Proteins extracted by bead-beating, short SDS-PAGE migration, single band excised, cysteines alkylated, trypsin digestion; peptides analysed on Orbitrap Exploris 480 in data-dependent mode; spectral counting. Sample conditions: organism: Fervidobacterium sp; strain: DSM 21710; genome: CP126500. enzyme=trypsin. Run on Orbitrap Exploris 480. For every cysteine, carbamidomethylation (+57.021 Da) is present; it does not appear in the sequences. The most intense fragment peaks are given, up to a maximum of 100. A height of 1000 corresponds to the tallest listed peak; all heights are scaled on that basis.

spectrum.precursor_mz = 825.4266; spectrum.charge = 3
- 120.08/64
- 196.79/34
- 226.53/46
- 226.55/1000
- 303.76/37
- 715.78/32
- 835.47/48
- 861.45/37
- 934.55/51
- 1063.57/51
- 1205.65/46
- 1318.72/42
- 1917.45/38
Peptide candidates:
  EIMSSYAVAGFIAAEVFTEGLIR - 60%
Assignments:
120.08: immonium F
934.55: y8
1063.57: y9
835.47: y7
1205.65: y11
1318.72: y12